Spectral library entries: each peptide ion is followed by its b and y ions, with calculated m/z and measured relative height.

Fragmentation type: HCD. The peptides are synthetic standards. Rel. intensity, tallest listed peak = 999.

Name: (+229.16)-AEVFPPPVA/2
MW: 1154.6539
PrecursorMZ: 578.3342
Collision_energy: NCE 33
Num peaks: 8
286.176 60 y3
301.207 10 b1
383.229 250 y4
430.250 80 b2
480.282 230 y5
529.318 270 b3
676.387 999 b4
773.440 60 b5

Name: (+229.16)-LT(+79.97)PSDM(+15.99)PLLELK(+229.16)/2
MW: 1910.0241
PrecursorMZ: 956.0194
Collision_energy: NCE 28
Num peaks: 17
343.254 220 b1
376.276 210 y1
489.360 220 y2
524.268 999 b2
618.402 100 y3
694.389 50 y10^2+
708.353 20 b4
731.486 70 y4
823.380 420 b5
941.623 220 y6
970.415 100 b6
1088.659 280 y7
1203.686 30 y8
1293.636 20 b9
1387.770 959 y10
1422.679 30 b10
1535.763 20 b11

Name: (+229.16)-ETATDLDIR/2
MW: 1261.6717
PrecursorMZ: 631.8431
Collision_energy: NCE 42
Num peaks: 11
175.119 270 y1
288.203 999 y2
359.213 100 b1
460.260 50 b2
516.314 40 y4
531.298 40 b3
632.345 40 b4
747.372 110 b5
860.456 10 b6
904.473 10 y8
975.483 60 b7

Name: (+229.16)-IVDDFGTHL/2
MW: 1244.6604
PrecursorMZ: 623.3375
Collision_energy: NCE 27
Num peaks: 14
269.161 999 y2
343.254 110 b1
370.208 110 y3
427.230 70 y4
442.323 40 b2
557.350 220 b3
557.790 989 b8^2+
574.298 480 y5
672.377 579 b4
689.325 80 y6
819.445 50 b5
876.466 100 b6
903.421 30 y8
977.514 390 b7

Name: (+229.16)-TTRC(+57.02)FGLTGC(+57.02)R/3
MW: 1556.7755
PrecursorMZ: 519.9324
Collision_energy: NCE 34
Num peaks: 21
175.119 795 y1
294.687 408 b3^2+
331.218 163 b1
335.150 61 y2
374.702 102 b4^2+
392.171 387 y3
432.266 184 b2
476.747 367 b6^2+
493.219 836 y4
533.289 285 b7^2+
563.766 41 y9^2+
583.813 204 b8^2+
588.367 102 b3
606.303 326 y5
612.324 367 b9^2+
614.290 102 y10^2+
663.324 999 y6
810.393 408 y7
952.487 61 b6
970.423 387 y8
1065.571 41 b7

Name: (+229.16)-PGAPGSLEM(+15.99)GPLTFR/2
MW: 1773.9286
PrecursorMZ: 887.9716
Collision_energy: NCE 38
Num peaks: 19
175.119 300 y1
322.187 160 y2
327.223 10 b1
384.244 659 b2
423.235 50 y3
455.282 999 b3
540.281 20 y9^2+
552.334 20 b4
609.356 50 b5
633.372 70 y5
690.393 150 y6
696.388 110 b6
809.472 90 b7
837.429 20 y7
938.514 130 b8
1085.550 20 b9
1142.571 30 b10
1239.624 20 b11
1320.662 20 y12

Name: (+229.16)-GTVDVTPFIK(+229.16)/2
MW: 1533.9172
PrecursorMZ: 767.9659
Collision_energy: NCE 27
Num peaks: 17
287.192 90 b1
376.276 639 y1
388.239 180 b2
487.308 210 b3
489.360 140 y2
602.335 999 b4
636.428 30 y3
701.403 370 b5
733.481 809 y4
802.451 659 b6
834.529 340 y5
933.597 440 y6
1046.572 80 b8
1048.624 120 y7
1147.692 60 y8
1159.656 140 b9
1248.740 20 y9

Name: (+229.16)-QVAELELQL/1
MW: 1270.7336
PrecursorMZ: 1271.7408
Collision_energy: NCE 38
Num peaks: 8
358.229 879 b1
457.297 529 b2
528.334 509 b3
657.377 999 b4
770.461 400 b5
899.504 529 b6
1012.588 90 b7
1140.646 20 b8

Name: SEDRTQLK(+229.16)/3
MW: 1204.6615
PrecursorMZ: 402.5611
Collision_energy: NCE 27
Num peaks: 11
217.082 110 b2
245.184 20 y2^2+
359.162 30 b6^2+
376.276 290 y1
437.787 90 y5^2+
489.360 160 y2
495.301 999 y6^2+
559.822 250 y7^2+
589.258 20 b5
617.418 10 y3
717.316 80 b6

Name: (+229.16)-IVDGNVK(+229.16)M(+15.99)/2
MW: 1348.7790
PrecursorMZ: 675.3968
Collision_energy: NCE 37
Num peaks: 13
166.053 60 y1
343.254 649 b1
442.323 330 b2
523.311 70 y2
557.350 999 b3
592.874 400 b7^2+
614.371 100 b4
622.380 60 y3
728.414 400 b5
793.444 190 y5
827.482 330 b6
908.471 100 y6
1007.539 110 y7